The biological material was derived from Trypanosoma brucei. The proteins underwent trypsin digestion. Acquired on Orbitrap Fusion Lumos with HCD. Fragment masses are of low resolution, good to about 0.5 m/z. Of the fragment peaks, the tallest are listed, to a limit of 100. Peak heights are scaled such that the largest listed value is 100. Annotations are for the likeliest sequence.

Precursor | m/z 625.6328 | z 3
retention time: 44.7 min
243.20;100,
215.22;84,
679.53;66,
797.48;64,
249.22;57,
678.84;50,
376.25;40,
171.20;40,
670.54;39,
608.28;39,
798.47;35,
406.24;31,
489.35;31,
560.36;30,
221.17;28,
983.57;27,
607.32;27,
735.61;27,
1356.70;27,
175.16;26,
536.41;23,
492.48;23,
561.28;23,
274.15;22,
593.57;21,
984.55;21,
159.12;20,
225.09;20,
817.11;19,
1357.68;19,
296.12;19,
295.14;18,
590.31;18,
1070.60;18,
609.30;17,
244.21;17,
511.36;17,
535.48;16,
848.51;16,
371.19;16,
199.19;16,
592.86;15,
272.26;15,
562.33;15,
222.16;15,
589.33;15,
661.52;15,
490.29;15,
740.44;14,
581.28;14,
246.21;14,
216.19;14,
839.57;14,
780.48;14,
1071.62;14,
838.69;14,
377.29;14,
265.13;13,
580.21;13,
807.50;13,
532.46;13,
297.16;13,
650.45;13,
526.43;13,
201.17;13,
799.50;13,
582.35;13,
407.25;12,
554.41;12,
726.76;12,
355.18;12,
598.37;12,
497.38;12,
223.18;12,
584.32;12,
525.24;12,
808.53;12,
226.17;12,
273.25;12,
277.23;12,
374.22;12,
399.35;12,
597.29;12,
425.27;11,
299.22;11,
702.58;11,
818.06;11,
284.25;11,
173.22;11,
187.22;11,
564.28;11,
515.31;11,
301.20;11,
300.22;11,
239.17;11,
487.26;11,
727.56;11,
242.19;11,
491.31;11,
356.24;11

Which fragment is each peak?
y1 at 175.16, y3 at 376.25, y4 at 489.35, y6 at 740.44, y7 at 797.48, y8 at 983.57, y8^2+ at 492.48, y9 at 1070.60, y10^2+ at 592.86, y11^2+ at 650.45, y12 at 1356.70, y12^2+ at 678.84, y13^2+ at 735.61, y14^2+ at 817.11, b2 at 243.20, b3 at 406.24, y7-NH3 at 780.48, a2 at 215.22, imm W at 159.12, y3 13C at 377.29, y7 13C at 798.47, y8 13C at 984.55, y9 13C at 1071.62, y12 13C at 1357.68

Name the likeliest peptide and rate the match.
LEYIGDNSWGNHLSNR 99%

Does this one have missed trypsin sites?
No missed cleavages.

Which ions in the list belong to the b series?
b2 and b3.

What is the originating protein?
RNA-editing complex protein nuclease, putative KREPB1 (KREPB1, Q4GZ50), residues 273 to 288.